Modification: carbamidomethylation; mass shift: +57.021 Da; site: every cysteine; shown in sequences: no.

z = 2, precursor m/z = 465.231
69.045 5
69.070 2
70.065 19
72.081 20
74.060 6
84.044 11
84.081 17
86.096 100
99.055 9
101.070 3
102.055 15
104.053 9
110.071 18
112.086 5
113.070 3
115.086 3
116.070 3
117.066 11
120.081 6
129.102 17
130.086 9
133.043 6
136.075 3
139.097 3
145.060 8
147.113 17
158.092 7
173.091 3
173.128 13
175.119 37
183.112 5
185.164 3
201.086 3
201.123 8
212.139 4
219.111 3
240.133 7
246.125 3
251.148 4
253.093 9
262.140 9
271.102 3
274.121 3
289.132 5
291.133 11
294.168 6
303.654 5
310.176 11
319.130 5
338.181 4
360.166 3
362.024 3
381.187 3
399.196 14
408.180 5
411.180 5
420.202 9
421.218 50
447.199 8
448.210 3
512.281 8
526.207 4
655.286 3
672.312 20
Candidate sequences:
1. GSICLHDK (confidence 90%)
PTMs: only the fixed ones; Theoretical neutral mass: 928.4437 Da; Intensity explained: 44%; Species: Homo sapiens; Residues the ladder does not order: G1-S2
Peaks accounted for: 84.081 is imm K-NH3, 86.096 is imm L/I, 110.071 is imm H, 117.066 is a2+, 129.102 is y1-H2O+, 130.086 is y1-NH3+, 133.043 is imm C(cam), 145.060 is b2+, 147.113 is y1+, 240.133 is b3-H2O+, 262.140 is y2+, 381.187 is y3-H2O+, 399.196 is y3+, 411.180 is internal-CLH, 512.281 is y4+, 526.207 is internal-CLHD, 655.286 is y5-NH3+, 672.312 is y5+

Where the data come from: The study's record names Caenorhabditis elegans and Homo sapiens. Digestion of the proteins employed trypsin. Spectra from Q Exactive HF, fragmentation method HCD.